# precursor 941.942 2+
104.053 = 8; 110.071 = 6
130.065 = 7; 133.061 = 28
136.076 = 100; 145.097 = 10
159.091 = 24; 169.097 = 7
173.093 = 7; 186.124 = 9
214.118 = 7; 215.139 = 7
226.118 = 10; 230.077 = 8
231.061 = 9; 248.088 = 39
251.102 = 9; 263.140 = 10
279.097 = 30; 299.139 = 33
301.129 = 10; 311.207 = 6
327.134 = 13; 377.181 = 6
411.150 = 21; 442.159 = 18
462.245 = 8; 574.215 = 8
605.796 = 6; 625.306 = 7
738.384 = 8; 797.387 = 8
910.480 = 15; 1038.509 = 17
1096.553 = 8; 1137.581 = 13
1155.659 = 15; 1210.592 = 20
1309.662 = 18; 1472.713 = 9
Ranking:
#1 TAPGHGLYLWNVYYDN (0.99)
Modifications: none; Formula: C89H119N21O25; Calculated mass: 1881.8686 Da; Share of listed intensity explained: 86%; Backbone bonds with an ion: 9 of 15; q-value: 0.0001; Protein match: tRNA pseudouridine synthase A (truA, P70973); Protein positions: 232-247; Residues whose order the peaks leave open: T1-A2, P3-Y8
Interpreted peaks: 110.07 H immonium, 133.06 y(1)+, 136.08 Y immonium, 145.10 a(2)+, 159.09 W immonium, 169.10 int AP, 173.09 b(2)+, 186.12 int NV-CO, 214.12 int NV, 226.12 int APG, 230.08 y(2)-H2O+, 231.06 y(2)-NH3+, 248.09 y(2)+, 251.10 int YD-CO, 263.14 int VY, 279.10 int YD, 299.14 int YY-CO, 301.13 int WN, 327.13 int YY, 377.18 int NVY, 411.15 y(3)+, 442.16 int YYD, 462.25 int PGHGL, 574.22 y(4)+, 605.80 b(11)++, 625.31 int PGHGLY, 797.39 b(8)+, 910.48 b(9)+, 1096.55 b(10)+, 1210.59 b(11)+, 1309.66 b(12)+, 1472.71 b(13)+

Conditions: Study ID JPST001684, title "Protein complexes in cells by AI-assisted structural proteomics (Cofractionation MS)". This one is from Bacillus subtilis subsp. subtilis str. 168. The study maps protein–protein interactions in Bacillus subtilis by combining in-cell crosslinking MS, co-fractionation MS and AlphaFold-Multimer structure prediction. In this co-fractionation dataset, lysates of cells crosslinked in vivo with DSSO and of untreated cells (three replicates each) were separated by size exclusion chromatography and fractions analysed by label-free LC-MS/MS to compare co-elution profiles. Experimental condition: strain: 168. Digested with trypsin. The measurements were made on Q Exactive.